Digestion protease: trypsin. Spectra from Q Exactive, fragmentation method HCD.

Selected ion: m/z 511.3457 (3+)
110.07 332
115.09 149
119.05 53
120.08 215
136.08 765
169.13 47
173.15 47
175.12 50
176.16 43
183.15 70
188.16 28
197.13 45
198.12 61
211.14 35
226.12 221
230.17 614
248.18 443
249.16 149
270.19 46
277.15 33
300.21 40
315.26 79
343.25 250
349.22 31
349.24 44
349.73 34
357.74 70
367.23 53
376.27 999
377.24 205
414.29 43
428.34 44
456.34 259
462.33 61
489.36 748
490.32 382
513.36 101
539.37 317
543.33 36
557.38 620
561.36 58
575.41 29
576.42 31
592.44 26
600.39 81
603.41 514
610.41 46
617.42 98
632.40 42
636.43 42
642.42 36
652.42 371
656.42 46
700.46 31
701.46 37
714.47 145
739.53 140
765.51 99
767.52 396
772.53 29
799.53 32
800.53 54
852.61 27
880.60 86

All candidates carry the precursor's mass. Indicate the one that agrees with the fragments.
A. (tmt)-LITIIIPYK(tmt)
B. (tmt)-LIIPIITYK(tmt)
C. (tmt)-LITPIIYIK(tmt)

Result: C, (tmt)-LITPIIYIK(tmt).

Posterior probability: 99%
Explained peaks:
  136.08 immonium Y
  183.15 int PI-CO
  211.14 int PI
  230.17 whole tag
  249.16 int IY-CO
  277.15 int IY
  315.26 a1
  343.25 b1
  376.27 y1
  428.34 a2
  456.34 b2
  489.36 y2
  539.37 b3-H2O
  557.38 b3
  636.43 b4-H2O
  652.42 y3
  739.53 a5
  765.51 y4
  767.52 b5
  852.61 a6
  880.60 b6